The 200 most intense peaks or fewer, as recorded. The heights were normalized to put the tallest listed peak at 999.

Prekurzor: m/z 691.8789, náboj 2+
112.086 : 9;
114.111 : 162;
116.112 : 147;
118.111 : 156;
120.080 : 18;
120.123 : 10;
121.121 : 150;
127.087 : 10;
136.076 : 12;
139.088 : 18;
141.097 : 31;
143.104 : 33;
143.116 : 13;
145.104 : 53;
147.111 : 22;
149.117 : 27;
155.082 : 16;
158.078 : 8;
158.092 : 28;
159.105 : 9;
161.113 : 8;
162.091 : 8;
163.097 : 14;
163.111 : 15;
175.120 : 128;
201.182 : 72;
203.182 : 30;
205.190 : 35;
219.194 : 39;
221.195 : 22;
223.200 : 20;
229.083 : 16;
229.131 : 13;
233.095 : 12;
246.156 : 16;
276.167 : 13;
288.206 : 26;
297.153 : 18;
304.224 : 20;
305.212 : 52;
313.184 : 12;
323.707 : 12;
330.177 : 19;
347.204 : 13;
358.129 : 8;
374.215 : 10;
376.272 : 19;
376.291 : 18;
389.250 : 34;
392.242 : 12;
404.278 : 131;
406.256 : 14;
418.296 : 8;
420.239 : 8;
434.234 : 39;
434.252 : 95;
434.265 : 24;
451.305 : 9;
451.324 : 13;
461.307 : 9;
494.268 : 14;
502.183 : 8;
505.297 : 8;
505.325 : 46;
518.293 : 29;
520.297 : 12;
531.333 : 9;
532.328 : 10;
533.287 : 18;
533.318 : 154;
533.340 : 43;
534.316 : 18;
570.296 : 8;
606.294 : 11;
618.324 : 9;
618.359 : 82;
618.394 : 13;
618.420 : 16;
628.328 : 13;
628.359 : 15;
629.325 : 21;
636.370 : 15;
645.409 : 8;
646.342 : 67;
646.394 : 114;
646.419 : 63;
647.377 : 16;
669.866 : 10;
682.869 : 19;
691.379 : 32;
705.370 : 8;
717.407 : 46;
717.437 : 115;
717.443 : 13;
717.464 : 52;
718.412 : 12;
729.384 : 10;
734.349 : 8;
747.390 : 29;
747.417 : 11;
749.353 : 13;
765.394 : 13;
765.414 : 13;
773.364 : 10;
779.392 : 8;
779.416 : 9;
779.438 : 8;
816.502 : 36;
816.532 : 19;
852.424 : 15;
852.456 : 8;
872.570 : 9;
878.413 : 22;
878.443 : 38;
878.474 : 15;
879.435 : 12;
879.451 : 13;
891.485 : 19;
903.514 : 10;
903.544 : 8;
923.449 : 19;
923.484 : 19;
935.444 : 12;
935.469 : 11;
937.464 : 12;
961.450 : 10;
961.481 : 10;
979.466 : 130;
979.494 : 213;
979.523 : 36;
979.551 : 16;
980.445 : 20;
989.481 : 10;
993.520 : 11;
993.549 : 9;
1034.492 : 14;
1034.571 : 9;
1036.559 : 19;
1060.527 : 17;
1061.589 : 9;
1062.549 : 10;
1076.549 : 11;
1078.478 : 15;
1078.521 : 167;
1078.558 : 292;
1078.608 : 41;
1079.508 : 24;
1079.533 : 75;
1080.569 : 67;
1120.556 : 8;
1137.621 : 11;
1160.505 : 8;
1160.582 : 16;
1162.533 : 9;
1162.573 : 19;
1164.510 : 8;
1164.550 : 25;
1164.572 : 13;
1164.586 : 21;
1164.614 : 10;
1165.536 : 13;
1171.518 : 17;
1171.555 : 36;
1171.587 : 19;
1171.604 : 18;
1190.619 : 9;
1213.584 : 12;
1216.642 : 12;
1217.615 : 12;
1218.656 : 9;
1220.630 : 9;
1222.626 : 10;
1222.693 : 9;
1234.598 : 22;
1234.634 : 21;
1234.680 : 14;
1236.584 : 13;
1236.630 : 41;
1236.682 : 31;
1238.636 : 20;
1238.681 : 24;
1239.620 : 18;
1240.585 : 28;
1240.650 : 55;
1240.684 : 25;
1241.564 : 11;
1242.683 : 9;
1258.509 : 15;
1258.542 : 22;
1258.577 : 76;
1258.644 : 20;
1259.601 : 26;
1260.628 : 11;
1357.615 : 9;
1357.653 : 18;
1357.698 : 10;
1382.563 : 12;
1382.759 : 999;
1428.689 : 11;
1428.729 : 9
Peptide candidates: {"(itraq8)-VTMESALTAR": "99%"}
Modifications: an iTRAQ 8-plex tag on the N-terminus | Elemental formula: C51[13C]7H103N16[15N]O19S | Calculated monoisotopic mass: 1381.7542 Da | Precursor mass error: -7.9 ppm | Share of listed intensity explained: 39% | Bonds covered: 9 of 9 | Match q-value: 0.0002 | Species: Felis catus | Measured neutral mass: 1381.743 Da
Peak identities: 1382.759 precursor; 979.494 y9; 114.111 reporter; 118.111 reporter; 121.121 reporter; 116.112 reporter; 404.278 b1; 175.120 y1; 618.359 y6; 305.212 whole tag; 505.325 b2; 878.443 y8; 747.390 y7; 158.092 y1-NH3; 923.484 b6; 682.869 precursor-H2O^2+; 1036.559 b7; 330.177 y3-NH3; 376.291 a1; 246.156 y2; 636.370 b3; 347.204 y3; 765.414 b4; 229.131 y2-NH3; 879.451 y8 iso1; 1137.621 b8; 961.481 y9-H2O; 729.384 y7-H2O; 112.086 Imm-R-NH3; 1190.619 b9-H2O; 531.333 y5; 852.456 b5

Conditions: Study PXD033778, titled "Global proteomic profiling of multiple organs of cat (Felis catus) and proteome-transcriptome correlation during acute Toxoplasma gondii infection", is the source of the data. The material is from Felis catus. Conditions of this sample: time: 7 days post-infection. The digesting enzyme was trypsin. MS used: TripleTOF 5600.